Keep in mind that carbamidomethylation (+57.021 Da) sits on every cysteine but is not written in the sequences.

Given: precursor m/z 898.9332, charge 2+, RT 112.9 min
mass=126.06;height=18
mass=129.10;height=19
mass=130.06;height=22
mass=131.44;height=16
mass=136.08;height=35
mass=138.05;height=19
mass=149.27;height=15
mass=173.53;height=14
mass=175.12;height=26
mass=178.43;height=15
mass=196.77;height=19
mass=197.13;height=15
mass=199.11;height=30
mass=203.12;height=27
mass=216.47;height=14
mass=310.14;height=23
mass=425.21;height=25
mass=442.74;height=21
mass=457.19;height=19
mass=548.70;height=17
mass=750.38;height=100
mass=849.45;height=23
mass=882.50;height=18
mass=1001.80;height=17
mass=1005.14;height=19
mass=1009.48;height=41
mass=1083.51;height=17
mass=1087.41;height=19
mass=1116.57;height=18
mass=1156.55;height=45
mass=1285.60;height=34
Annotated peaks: 136.08 imm. Y | 175.12 y1 | 197.13 int. VP | 199.11 int. PT | 425.21 y3 | 457.19 int. PTEE | 750.38 y6 | 849.45 y7 | 1009.48 y8 | 1156.55 y9 | 1285.60 y10
Peptide call: ALPTEEFCVPLDSYR [near certain]
Mass error: +3.8 ppm; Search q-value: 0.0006; From protein: Vacuolar protein sorting 13 homolog A (vps13a, A0A8P4KI59); Neutral mass: 1795.852 Da; Residues whose order the peaks leave open: A1-E5, P10-D12, S13-Y14

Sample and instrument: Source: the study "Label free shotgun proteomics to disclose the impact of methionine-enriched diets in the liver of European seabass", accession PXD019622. organism=Dicentrarchus labrax. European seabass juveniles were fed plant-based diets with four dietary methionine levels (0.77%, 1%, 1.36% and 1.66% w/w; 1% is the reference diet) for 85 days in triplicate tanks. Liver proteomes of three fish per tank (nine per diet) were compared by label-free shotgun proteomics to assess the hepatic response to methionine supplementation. Recorded for this sample: material: liver; time: 85 days of feeding. The protease used was trypsin. The spectra were recorded on Q Exactive.